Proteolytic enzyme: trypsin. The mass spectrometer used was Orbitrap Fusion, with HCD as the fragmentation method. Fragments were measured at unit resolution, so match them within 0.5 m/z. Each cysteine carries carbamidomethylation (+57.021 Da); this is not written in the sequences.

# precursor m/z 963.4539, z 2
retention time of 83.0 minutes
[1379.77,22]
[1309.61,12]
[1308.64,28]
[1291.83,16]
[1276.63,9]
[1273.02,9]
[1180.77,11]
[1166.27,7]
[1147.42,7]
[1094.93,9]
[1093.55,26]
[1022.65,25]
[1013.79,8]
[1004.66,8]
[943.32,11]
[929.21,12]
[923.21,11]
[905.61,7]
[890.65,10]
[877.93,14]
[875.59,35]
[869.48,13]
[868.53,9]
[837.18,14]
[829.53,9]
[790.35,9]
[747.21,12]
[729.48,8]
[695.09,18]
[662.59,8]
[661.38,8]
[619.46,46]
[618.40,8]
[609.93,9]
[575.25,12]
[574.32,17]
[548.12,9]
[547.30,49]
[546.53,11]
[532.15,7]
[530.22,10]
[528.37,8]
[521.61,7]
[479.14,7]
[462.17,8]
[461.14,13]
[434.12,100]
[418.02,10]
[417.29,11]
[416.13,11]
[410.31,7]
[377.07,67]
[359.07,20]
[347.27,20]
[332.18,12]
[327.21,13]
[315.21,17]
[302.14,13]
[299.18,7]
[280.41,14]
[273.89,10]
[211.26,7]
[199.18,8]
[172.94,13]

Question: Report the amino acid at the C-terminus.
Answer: Lysine, i.e. K.

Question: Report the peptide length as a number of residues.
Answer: Residues: 18.

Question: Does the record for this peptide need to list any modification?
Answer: Yes, the peptide is modified: carbamylation on the N-terminus.

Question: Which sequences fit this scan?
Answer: [Carbamyl]-EFGGLAQSAFQQSAENAK 90%

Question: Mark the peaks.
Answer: b1 172.94; b2-H2O 302.14; y3-NH3 315.21; y3 332.18; b3-H2O 359.07; b3 377.07; b4-H2O 416.13; b4 434.12; y4 461.14; y5 532.15; b5 547.30; b5 M+1 548.12; b6 618.40; y6 619.46; y7 or y14++ 747.21; y8 875.59; y9 1022.65; y10 1093.55; y11 1180.77; y12 1308.64; y12 M+1 1309.61; y13 1379.77

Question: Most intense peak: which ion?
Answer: The ion b4 accounts for m/z 434.12: the first 4 residues (EFGG), charge 1+.

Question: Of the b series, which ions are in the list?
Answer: b1, b3, b4, b5 and b6.

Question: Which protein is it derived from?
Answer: Granule-associated 20 kDa protein (gap20, Q8GPL9), residues 108 to 125 (shared; other genes: 1).

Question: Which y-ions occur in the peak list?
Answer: y3, y4, y5, y6, y8, y9, y10, y11, y12 and y13.